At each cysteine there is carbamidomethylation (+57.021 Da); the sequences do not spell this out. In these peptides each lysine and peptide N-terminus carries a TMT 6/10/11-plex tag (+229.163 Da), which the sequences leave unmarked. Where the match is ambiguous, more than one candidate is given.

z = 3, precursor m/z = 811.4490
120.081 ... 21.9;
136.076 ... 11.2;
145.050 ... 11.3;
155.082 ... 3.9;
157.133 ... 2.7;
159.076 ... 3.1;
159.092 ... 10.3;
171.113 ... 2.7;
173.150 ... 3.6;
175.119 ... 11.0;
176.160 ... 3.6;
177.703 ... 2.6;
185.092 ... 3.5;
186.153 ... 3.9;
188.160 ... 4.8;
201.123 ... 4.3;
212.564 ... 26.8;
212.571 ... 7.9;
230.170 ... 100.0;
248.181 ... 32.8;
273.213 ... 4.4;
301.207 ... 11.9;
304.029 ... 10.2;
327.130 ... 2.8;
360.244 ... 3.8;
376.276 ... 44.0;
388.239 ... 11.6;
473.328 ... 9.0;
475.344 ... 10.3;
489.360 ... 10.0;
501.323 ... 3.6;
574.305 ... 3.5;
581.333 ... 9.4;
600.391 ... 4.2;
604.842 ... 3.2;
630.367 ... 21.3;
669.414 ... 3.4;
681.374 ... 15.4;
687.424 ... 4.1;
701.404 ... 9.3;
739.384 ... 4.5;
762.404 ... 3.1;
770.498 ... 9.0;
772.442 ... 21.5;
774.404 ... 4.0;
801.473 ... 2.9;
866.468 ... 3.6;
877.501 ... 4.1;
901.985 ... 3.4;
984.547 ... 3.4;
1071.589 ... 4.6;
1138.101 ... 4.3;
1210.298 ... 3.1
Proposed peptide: ASLEAAIADAEQRGEMAIK
Confidence: 0.99
Mods: only the fixed ones
Calculated mass: 2431.3147 Da
Error: +4.3 ppm
Backbone bonds with an ion: 12 of 18
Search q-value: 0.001
Observed mass: 2431.325 Da
Stretches of unproven order: A8-D9, A10-E11, Q12-R13, G14-A17
Assignments:
230.17 intact tag
273.21 a1+
301.21 b1+
360.24 a2+
376.28 y1+
388.24 b2+
473.33 a3+
489.36 y2+
501.32 b3+
581.33 y8++
630.37 b4+
681.37 y10++
701.40 b5+
772.44 b6+
774.40 y12++
866.47 y14++
877.50 y6+
901.99 y15++
1071.59 b9+

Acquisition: Source species: Mus musculus. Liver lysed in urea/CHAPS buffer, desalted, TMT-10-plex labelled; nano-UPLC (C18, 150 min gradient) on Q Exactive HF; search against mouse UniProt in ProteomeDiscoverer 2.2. Experimental condition: material: liver. For digestion, trypsin was used. Mass spectrometer used: Q Exactive HF.